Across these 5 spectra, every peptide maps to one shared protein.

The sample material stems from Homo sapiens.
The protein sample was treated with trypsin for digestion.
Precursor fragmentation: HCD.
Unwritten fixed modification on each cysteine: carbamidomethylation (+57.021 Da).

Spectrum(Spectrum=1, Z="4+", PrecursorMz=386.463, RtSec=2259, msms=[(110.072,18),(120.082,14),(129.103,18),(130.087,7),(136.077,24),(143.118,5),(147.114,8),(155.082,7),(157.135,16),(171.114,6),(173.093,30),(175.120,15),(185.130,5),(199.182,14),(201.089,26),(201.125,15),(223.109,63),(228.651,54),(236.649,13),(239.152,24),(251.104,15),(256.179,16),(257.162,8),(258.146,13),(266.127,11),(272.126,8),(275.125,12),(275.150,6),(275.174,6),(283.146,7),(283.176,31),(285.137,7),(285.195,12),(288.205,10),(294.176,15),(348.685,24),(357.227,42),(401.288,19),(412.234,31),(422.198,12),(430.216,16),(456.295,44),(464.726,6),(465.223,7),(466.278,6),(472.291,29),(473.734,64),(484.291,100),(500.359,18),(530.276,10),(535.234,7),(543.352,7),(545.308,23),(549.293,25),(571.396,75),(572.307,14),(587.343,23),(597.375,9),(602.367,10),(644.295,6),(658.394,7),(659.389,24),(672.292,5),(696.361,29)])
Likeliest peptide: VREVLSYFHHQK
Reliability: near certain
Other contenders: none
Fragment ions:
- y1, 147.114
- y2, 275.174
- y3, 412.234
- y4, 549.293
- y4^2+, 275.150
- y5, 696.361
- y5^2+, 348.685
- y6^2+, 430.216
- y7^2+, 473.734
- y8^2+, 530.276
- b2, 256.179
- b4, 484.291
- b5, 597.375
- y1-H2O, 129.103
- y1-NH3, 130.087
- y2-H2O, 257.162
- y2-NH3, 258.146
- y7-H2O^2+, 464.726
- y7-NH3^2+, 465.223
- b2-NH3, 239.152
- b4-H2O, 466.278
- a3, 357.227
- a4, 456.295
- internal-LS, 201.125
- internal-SY-CO, 223.109
- internal-SY, 251.104
- internal-HQ, 266.127
- internal-HH, 275.125
- internal-FH, 285.137
- internal-FHH, 422.198
- internal-SYFH, 535.234
- imm. H, 110.072
- imm. F, 120.082
- imm. Y, 136.077

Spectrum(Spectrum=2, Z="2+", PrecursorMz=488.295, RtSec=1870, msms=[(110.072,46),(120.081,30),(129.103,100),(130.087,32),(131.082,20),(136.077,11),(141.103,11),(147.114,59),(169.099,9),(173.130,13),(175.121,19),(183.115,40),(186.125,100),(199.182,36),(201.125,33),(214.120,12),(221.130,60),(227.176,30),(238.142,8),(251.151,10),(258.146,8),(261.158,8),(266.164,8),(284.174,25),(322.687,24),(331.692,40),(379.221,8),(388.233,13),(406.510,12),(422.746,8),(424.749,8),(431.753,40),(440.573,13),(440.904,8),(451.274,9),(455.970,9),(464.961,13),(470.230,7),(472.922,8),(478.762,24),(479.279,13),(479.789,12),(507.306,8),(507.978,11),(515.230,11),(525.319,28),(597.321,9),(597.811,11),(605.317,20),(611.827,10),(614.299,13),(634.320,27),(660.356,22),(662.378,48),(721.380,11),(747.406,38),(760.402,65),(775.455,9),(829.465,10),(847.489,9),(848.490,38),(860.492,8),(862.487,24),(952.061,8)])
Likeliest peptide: LSIHLQHK
Reliability: near certain
Other contenders: none
Fragment ions:
- y1, 147.114
- y2, 284.174
- y4, 525.319
- y5, 662.378
- y5^2+, 331.692
- y6, 775.455
- y6^2+, 388.233
- y7, 862.487
- y7^2+, 431.753
- b2, 201.125
- b4, 451.274
- b7, 829.465
- y1-H2O, 129.103
- y1-NH3, 130.087
- y2-H2O, 266.164
- y4-H2O, 507.306
- y7-H2O^2+, 422.746
- b2-H2O, 183.115
- a2, 173.130
- precursor-H2O^2+, 479.279
- precursor-NH3^2+, 479.789
- imm. H, 110.072

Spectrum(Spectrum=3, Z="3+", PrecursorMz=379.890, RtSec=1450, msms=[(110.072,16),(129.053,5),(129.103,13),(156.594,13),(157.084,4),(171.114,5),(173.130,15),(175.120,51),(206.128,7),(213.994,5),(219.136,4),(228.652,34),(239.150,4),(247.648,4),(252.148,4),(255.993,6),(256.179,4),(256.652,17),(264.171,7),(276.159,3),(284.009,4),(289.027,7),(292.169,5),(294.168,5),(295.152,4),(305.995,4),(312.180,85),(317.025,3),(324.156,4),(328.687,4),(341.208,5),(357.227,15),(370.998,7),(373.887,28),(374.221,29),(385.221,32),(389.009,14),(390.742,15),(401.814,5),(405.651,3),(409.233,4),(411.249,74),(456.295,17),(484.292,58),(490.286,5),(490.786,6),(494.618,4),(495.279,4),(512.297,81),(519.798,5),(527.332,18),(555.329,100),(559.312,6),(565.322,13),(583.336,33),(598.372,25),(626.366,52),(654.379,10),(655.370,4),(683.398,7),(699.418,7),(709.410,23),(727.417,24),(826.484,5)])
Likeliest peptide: VREVAATVHR
Reliability: near certain
Other contenders: none
Fragment ions:
- y1, 175.120
- y2, 312.180
- y2^2+, 156.594
- y3, 411.249
- y3^2+, 206.128
- y4, 512.297
- y4^2+, 256.652
- y5, 583.336
- y5^2+, 292.169
- y6, 654.379
- y9^2+, 519.798
- b2, 256.179
- b3, 385.221
- b4, 484.292
- b5, 555.329
- b6, 626.366
- b7, 727.417
- b8, 826.484
- y2-H2O, 294.168
- y2-NH3, 295.152
- y4-H2O^2+, 247.648
- y5-H2O, 565.322
- b2-NH3, 239.150
- b7-H2O, 709.410
- a3, 357.227
- a4, 456.295
- a5, 527.332
- a6, 598.372
- a7, 699.418
- precursor-H2O^3+, 373.887
- internal-VA, 171.114
- imm. H, 110.072
- precursor-H2O^3+ M+1, 374.221

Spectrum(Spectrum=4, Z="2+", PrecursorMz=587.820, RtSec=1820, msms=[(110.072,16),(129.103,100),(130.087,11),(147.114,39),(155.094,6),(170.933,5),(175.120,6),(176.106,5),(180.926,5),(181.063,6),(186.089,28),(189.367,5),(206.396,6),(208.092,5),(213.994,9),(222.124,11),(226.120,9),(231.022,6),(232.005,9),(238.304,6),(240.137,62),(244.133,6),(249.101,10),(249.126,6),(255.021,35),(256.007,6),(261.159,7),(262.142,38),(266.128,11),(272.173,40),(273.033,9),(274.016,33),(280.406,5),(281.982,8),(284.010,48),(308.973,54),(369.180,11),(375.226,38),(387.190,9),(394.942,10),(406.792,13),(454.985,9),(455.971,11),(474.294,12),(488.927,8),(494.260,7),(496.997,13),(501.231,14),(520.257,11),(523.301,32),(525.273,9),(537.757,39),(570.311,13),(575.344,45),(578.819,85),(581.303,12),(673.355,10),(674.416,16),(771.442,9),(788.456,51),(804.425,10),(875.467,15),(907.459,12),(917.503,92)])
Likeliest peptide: EKENVTVLDK
Reliability: very likely
Other contenders: none
Fragment ions:
- y1, 147.114
- y2, 262.142
- y3, 375.226
- y4, 474.294
- y5, 575.344
- y6, 674.416
- y7, 788.456
- y8, 917.503
- y9^2+, 523.301
- b3, 387.190
- b4, 501.231
- y1-H2O, 129.103
- y1-NH3, 130.087
- y2-H2O, 244.133
- b2-H2O, 240.137
- b3-H2O, 369.180
- precursor-H2O^2+, 578.819

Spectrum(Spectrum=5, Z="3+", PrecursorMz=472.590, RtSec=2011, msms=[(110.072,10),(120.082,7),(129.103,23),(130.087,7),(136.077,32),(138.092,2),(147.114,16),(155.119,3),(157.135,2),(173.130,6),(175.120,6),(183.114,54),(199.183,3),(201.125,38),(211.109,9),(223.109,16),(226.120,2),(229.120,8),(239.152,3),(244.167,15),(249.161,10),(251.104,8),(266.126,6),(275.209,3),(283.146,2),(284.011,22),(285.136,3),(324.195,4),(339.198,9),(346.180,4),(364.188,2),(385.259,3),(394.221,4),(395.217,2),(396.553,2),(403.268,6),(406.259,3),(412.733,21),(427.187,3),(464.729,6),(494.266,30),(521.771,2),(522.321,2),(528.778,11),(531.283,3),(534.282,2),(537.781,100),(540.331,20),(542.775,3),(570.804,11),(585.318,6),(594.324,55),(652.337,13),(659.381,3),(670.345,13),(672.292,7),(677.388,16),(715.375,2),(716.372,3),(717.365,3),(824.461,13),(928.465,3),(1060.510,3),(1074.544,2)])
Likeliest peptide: EVLSYFHHQKK
Reliability: near certain
Other contenders: none
Fragment ions:
- y1, 147.114
- y2, 275.209
- y3, 403.268
- y4, 540.331
- y5, 677.388
- y5^2+, 339.198
- y6, 824.461
- y6^2+, 412.733
- y7^2+, 494.266
- y8^2+, 537.781
- y9^2+, 594.324
- y9^3+, 396.553
- b2, 229.120
- y1-H2O, 129.103
- y1-NH3, 130.087
- y3-H2O, 385.259
- y4-H2O, 522.321
- y8-H2O^2+, 528.778
- y9-H2O^2+, 585.318
- b2-H2O, 211.109
- b3-H2O, 324.195
- a2, 201.125
- internal-SY-CO, 223.109
- internal-SY, 251.104
- internal-HQ, 266.126
- internal-FH, 285.136
- internal-LSY-H2O, 346.180
- internal-LSY, 364.188
- internal-HQK, 394.221
- internal-HHQK, 531.283
- imm. H, 110.072
- imm. F, 120.082
- imm. Y, 136.077

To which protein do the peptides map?
Condensin-2 complex subunit G2 (NCAPG2, Q86XI2).

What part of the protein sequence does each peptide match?
VREVLSYFHHQK (306-317), EVLSYFHHQKK (308-318), EKENVTVLDK (600-609), LSIHLQHK (828-835), VREVAATVHR (1101-1110).

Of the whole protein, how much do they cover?
4% of the protein: 41 of 1143 residues.